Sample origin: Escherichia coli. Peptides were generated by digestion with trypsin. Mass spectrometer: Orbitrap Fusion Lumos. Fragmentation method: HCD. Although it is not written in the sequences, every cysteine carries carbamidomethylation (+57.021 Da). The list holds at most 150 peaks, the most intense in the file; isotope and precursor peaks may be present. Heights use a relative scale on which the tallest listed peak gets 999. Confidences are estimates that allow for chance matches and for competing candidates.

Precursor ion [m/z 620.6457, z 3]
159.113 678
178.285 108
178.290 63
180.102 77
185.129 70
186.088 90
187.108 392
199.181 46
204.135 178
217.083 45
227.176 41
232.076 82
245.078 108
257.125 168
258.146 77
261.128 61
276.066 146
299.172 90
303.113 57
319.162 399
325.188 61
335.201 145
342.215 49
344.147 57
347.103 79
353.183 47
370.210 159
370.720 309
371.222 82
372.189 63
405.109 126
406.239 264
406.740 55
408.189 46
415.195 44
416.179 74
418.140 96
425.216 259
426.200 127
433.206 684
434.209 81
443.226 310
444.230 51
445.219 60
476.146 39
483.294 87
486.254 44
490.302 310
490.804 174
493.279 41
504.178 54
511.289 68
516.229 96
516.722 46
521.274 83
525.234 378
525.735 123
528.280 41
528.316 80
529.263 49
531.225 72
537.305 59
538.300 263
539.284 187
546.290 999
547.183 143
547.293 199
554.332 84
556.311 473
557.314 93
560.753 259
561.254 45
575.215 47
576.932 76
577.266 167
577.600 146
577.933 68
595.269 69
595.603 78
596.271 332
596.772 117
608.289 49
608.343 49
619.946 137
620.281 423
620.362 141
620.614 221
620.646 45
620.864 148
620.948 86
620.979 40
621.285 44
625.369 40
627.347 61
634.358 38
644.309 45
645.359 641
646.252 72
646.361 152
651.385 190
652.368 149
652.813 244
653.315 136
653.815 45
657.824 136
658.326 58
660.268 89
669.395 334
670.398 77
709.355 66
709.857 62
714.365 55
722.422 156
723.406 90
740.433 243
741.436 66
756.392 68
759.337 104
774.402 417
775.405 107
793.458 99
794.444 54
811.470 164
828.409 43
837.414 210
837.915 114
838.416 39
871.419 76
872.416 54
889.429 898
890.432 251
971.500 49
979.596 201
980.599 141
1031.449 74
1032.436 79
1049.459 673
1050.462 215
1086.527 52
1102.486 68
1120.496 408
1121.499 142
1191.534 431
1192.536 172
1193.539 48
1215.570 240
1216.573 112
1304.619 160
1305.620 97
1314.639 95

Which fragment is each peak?
a(2) 159.11
internal AI 185.13
internal AN 186.09
b(2) 187.11
internal II-CO 199.18
y(2) 204.14
internal DE-CO 217.08
internal II 227.18
internal AC 232.08
internal DE 245.08
internal ANA 257.13
b(3) 258.15
internal CD 276.07
internal NAI 299.17
internal AAC 303.11
y(3) 319.16
internal DEV 344.15
internal ACD 347.10
internal ANAI 370.21
b(4) 372.19
internal CDE 405.11
y(4)-H2O 415.20
y(4)-NH3 416.18
internal AACD 418.14
b(5)-H2O 425.22
b(5)-NH3 426.20
y(4) 433.21
y(4) M+1 434.21
b(5) 443.23
b(5) M+1 444.23
y(8)^2 445.22
internal ACDE 476.15
internal CDEV 504.18
y(9)-H2O^2 516.23
y(9)-NH3^2 516.72
y(9)^2 525.23
y(9)^2 M+1 525.74
a(6) 528.32
y(5)-NH3 529.26
b(6)-H2O 538.30
b(6)-NH3 539.28
y(5) 546.29
y(5) M+1 547.29
b(6) 556.31
b(6) M+1 557.31
y(10)^2 560.75
y(10)^2 M+1 561.25
y(11)^2 596.27
y(11)^2 M+1 596.77
prec^3 620.65
prec^3 M+1 620.98
y(6) 645.36
y(6) M+1 646.36
b(7)-H2O 651.39
b(7)-NH3 652.37
y(12)^2 652.81
y(12)^2 M+1 653.32
y(12)^2 M+2 653.82
b(7) 669.40
b(7) M+1 670.40
y(13)^2 709.36
y(13)^2 M+1 709.86
b(8)-H2O 722.42
b(8)-NH3 723.41
b(8) 740.43
b(8) M+1 741.44
y(7)-H2O 756.39
y(7) 774.40
y(7) M+1 775.41
b(9)-H2O 793.46
b(9)-NH3 794.44
b(9) 811.47
y(16)-H2O^2 828.41
y(16)^2 837.41
y(16)^2 M+1 837.92
y(16)^2 M+2 838.42
y(8)-H2O 871.42
y(8)-H2O M+1 872.42
y(8) 889.43
y(8) M+1 890.43
b(10) 971.50
y(9)-H2O 1031.45
y(9)-NH3 1032.44
y(9) 1049.46
y(9) M+1 1050.46
b(11) 1086.53
y(10)-H2O 1102.49
y(10) 1120.50
y(10) M+1 1121.50
y(11) 1191.53
y(11) M+1 1192.54
y(11) M+2 1193.54
b(12) 1215.57
b(12) M+1 1216.57
y(12) 1304.62
y(12) M+1 1305.62
b(13) 1314.64

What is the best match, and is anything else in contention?
SVANAIIAACDEVLNN[Deamidated]GK - confident, 99%

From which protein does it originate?
Aspartate ammonia-lyase (aspA, Q8XDS0), residues 71 to 88.

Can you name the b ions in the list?
b2, b3, b4, b5, b6, b7, b8, b9, b10, b11, b12 and b13.

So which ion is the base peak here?
The peak at m/z 546.290 comes from y(5), that is, the last 5 residues (LNNGK), charge 1+.